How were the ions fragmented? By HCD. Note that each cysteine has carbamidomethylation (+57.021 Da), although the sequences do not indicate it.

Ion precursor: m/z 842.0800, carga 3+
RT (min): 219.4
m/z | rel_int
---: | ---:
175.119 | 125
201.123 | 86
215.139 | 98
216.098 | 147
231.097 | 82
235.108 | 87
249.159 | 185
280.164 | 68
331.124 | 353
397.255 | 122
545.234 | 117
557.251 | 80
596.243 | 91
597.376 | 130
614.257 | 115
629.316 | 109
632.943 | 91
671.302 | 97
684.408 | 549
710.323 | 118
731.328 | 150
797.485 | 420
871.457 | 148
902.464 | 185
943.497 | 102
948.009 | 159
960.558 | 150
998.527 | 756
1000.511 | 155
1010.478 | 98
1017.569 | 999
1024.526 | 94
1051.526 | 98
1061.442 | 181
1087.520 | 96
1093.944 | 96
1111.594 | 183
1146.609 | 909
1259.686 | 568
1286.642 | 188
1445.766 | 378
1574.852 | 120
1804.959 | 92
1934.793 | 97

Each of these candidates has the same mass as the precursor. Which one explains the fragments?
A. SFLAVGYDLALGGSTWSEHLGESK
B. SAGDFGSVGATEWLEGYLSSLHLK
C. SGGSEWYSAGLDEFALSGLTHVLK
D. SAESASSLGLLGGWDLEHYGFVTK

Which one? B, SAGDFGSVGATEWLEGYLSSLHLK. Ion types: b and y; matched: 1 for A, 13 for B, 1 for C and 0 for D.

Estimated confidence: confident, 99%
Annotated peaks: y9 at 1017.569 | y10 at 1146.609 | y11 at 1259.686 | y6 at 684.408 | y7 at 797.485 | y12 at 1445.766 | b4 at 331.124 | y16++ at 902.464 | b12-H2O at 1061.442 | y8 at 960.558 | b3 at 216.098 | y5 at 597.376 | y3 at 397.255 | y13 at 1574.852 | y17-NH3++ at 943.497 | LS internal at 201.123 | TE internal at 231.097